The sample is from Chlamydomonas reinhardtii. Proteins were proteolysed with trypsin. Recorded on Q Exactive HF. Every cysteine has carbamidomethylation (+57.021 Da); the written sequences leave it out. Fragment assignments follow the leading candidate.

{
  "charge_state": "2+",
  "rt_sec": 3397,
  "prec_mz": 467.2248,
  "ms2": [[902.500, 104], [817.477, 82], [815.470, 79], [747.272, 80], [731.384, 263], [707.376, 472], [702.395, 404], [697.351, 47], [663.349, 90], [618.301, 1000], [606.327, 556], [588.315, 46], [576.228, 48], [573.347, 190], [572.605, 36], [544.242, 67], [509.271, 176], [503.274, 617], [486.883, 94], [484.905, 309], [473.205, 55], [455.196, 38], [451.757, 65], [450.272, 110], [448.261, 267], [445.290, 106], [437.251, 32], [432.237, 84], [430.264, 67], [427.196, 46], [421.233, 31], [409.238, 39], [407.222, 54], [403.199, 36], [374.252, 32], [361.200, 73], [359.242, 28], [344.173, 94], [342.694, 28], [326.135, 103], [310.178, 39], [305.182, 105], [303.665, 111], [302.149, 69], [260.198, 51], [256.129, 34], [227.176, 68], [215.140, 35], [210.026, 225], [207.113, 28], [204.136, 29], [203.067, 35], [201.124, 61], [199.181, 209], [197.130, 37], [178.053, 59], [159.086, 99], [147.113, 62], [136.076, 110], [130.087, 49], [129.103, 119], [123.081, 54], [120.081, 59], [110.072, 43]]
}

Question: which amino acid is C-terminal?
Arginine (R).

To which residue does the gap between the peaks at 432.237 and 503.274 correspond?
Gap 71.037: alanine (A), residue mass 71.037.

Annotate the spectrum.
203.07: b2+
344.17: y2-NH3+
361.20: y2+
432.24: y3+
503.27: y4+
618.30: y5+
731.38: y6+

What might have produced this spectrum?
- DSLDAAWR | 99%

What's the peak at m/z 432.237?
The ion y3+ gives the peak at m/z 432.237; it corresponds to the last 3 residues (AWR), charge 1+.

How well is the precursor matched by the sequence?
Theory gives m/z 467.2249; the error is then -0.2 ppm.